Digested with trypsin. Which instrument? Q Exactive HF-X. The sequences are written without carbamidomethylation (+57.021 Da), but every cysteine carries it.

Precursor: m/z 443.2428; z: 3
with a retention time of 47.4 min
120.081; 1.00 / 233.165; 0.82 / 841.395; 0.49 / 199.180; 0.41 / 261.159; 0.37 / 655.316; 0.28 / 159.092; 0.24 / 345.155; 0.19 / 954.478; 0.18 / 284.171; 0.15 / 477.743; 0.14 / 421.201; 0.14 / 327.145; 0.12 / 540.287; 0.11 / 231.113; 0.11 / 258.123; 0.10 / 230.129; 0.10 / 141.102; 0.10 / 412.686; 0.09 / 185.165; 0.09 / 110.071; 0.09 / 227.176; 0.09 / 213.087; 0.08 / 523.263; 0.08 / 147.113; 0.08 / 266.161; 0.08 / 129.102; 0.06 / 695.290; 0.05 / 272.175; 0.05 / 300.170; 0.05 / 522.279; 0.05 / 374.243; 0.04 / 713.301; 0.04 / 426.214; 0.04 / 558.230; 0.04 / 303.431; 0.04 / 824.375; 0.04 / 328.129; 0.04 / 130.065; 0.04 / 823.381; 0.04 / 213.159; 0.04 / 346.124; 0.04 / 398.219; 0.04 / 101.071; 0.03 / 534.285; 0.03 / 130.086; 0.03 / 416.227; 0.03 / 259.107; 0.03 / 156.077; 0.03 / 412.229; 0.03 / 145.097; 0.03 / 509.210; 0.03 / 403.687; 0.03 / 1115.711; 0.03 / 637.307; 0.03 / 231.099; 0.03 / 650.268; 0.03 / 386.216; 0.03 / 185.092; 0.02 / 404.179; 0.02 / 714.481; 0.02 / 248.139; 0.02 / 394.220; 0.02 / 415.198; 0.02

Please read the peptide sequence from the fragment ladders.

The precursor at m/z 443.2428, charge 3+, has a neutral mass of 1326.707 Da.

The y series goes from the C-terminus, and its starting value is water plus a proton (19.018):
y1 147.113: +128.095 = K
y2 284.171: +137.058 = H
y3 412.229: +128.058 = Q
y4 540.287: +128.058 = Q
y5 655.316: +115.029 = D
y6 841.395: +186.079 = W
y7 954.478: +113.083 = L/I
From the last y ion to the intact peptide (MH+): 373.24 = an unassigned stretch

Series: b; read from: N-terminus; start: a proton (1.007):
b2 261.159: +260.152 = a mass that would fit F + L/I
b3 374.243: +113.084 = L/I

So far the sequence reads [260.152]LLWDQQHK, with masses in place of the unread parts. Read L as L or I.

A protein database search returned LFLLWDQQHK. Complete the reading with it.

260.152 Da is LF, whose residues add up to 260.152.
Its calculated mass is 1326.708 Da, and the precursor gives 1326.707.

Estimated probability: 0.99
Ions assigned:
101.071 → immonium Q
110.071 → immonium H
120.081 → immonium F
129.102 → y1-H2O
130.086 → y1-NH3
147.113 → y1
159.092 → immonium W
199.180 → int LL-CO
227.176 → int LL
233.165 → a2
261.159 → b2
266.161 → y2-H2O
272.175 → int LW-CO
284.171 → y2
300.170 → int LW
374.243 → b3
394.220 → y3-H2O
412.229 → y3
412.686 → y6-NH3++
415.198 → int LWD
421.201 → y6++
477.743 → y7++
509.210 → int DQQH
522.279 → y4-H2O
523.263 → y4-NH3
534.285 → y8++
540.287 → y4
558.230 → int WDQQ
637.307 → y5-H2O
655.316 → y5
823.381 → y6-H2O
824.375 → y6-NH3
841.395 → y6
954.478 → y7